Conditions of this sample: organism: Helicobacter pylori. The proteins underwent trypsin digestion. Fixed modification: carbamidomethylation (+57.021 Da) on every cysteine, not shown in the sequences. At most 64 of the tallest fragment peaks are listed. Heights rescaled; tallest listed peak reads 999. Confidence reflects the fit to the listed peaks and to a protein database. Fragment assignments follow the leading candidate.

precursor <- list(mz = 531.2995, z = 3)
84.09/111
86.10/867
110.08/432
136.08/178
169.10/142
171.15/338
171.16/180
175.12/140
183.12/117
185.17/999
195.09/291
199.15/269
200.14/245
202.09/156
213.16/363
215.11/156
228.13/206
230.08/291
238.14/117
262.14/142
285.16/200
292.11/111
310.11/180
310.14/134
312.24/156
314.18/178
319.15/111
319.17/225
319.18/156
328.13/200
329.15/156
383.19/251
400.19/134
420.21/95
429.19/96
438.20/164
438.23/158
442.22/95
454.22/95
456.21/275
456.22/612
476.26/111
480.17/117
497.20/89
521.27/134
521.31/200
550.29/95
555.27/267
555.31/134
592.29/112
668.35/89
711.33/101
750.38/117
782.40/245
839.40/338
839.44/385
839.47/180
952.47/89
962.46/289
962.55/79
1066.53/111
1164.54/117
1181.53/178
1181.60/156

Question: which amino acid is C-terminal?
K (lysine).

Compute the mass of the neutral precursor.
It is 1590.877 Da, since (m/z − 1.00728) × 3 gives that value.

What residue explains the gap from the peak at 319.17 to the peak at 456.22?
Gap: 137.05 | Match: histidine (H) | Residue mass: 137.06

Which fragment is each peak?
* 262.14 = y2 +DK
* 319.17 = y3 +G
* 456.22 = y4 +H
* 555.27 = y5 +V
* 668.35 = y6 +I
* 782.40 = y7 +N
* 839.44 = y8 +G
* 420.21 = y8^2
* 1066.53 = y10 +NL
* 1181.60 = y11 +D
* 213.16 = b2 +LV
* 312.24 = b3 +V
* 438.20 = y4-H2O
* 383.19 = y7-NH3^2
* 1164.54 = y11-NH3
* 185.17 = a2
* 310.11 = internal HGD
* 329.15 = internal VDN
* 400.19 = internal DNLG
* 442.22 = internal VDNL

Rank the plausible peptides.
LVVVDNLGNIVHGDK
Confidence in the match: 0.99